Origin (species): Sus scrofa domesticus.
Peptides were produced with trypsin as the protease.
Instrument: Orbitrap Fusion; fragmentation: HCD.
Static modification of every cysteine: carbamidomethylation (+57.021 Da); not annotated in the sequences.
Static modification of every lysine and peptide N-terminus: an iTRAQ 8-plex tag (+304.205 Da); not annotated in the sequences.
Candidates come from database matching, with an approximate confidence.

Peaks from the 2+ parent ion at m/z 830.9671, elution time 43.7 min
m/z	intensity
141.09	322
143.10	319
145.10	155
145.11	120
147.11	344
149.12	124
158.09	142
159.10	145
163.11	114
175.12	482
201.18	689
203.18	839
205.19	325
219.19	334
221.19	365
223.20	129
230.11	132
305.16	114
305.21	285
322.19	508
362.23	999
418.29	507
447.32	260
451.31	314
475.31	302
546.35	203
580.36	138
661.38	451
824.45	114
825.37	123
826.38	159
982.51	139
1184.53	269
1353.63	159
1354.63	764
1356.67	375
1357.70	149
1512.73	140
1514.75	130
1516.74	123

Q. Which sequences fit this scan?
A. LQDYTGVEK
How sure: confident, 99%

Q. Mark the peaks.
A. 418.29 is b1 | 661.38 is b3 | 451.31 is y1 | 305.21 is intact tag | 546.35 is b2 | 982.51 is b6 | 580.36 is y2 | 824.45 is b4

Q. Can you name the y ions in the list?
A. y1 and y2.

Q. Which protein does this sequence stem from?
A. Titin (A0A480SN35), residues 6799 to 6807; number of other genes with the same peptide: 18.

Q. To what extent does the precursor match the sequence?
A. The calculated m/z is 830.9719, so the error is -5.8 ppm.